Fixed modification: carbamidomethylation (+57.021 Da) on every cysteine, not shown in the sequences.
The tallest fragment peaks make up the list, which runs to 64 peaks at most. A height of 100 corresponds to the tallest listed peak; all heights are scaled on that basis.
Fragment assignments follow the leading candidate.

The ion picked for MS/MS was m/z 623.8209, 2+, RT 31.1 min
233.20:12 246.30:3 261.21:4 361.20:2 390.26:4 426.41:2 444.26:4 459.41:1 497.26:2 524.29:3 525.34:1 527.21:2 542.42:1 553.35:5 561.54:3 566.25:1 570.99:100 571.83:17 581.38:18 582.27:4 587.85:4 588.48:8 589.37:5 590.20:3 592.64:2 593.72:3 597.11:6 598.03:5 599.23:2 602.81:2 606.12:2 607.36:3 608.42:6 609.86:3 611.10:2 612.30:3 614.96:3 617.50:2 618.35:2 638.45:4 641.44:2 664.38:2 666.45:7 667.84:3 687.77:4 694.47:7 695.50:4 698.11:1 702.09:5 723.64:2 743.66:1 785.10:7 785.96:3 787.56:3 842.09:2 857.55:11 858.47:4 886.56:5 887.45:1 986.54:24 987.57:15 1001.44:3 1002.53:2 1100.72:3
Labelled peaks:
m/z 233.20: a2
m/z 246.30: y2
m/z 261.21: b2
m/z 390.26: b3
m/z 524.29: y4
m/z 553.35: b4
m/z 581.38: y5
m/z 582.27: y5 13C
m/z 614.96: precursor-H2O(2+)
m/z 638.45: a5
m/z 666.45: b5
m/z 694.47: y6
m/z 857.55: y7
m/z 858.47: y7 13C
m/z 886.56: b7
m/z 887.45: b7 13C
m/z 986.54: y8
m/z 987.57: y8 13C
m/z 1001.44: b8
m/z 1002.53: b8 13C
m/z 1100.72: b9
Candidate: FLEYIGYDVK
Assignment confidence: confident
Other candidates: -
Modifications: none; Calculated monoisotopic mass: 1245.6281 Da; Share of listed intensity explained: 37%; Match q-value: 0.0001; Observed mass: 1245.627 Da; Order taken from the database: F1-L2

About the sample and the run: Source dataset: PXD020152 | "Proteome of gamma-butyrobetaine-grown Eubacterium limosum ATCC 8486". Species of origin: Eubacterium limosum. Sample details: strain: ATCC 8486; genome: CP019962.1; material: cells; treatment: gamma-butyrobetaine as growth substrate; dose: 50 mM; medium: defined anaerobic low salt medium. Digestion enzyme: trypsin. Measured on Orbitrap Fusion. Fragments were measured at unit resolution, so match them within 0.5 m/z.